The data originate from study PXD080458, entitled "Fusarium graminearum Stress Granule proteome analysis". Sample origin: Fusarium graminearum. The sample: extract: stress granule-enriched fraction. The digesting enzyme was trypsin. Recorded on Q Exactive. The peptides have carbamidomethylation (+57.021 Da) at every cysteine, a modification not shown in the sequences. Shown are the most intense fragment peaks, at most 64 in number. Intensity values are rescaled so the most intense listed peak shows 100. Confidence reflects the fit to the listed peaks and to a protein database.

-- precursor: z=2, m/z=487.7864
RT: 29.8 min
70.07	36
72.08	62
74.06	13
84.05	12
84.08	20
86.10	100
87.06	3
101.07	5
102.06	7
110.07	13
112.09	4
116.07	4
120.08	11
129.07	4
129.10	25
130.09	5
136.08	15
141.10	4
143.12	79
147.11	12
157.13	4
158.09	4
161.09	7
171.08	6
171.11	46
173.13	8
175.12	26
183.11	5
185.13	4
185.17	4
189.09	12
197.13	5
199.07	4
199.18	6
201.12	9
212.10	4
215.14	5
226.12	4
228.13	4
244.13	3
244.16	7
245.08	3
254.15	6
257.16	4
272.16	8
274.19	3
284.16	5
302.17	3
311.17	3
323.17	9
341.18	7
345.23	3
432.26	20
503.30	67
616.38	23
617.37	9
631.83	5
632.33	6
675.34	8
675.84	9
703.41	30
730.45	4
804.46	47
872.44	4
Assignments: 175.12 y1, 274.19 y2, 345.23 y3, 432.26 y4, 503.30 y5, 616.38 y6, 703.41 y7, 804.46 y8, 171.11 b2, 272.16 b3, 158.09 y1-NH3, 257.16 y2-NH3, 254.15 b3-H2O, 341.18 b4-H2O, 143.12 a2, 244.16 a3, 157.13 int. IA-CO, 161.09 int. TS-CO, 171.08 int. TS-H2O, 173.13 int. VT-CO, 183.11 int. VT-H2O, 185.13 int. IA, 189.09 int. TS, 201.12 int. VT, 284.16 int. TSI-H2O, 302.17 int. TSI, 72.08 imm. V, 74.06 imm. T, 86.10 imm. L/I, 112.09 imm. R-NH3
Ranked matches:
- AVTSIASAVR | near certain, 99%
Mods: none
Chemical formula: C41H75N13O14
Calculated monoisotopic mass: 973.5556 Da
Precursor error: +2.7 ppm
Share of listed intensity explained: 69%
Cleavages seen: 8 of 9
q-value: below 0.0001
Precursor neutral mass: 973.558 Da
Order not shown by the fragments: A1-V2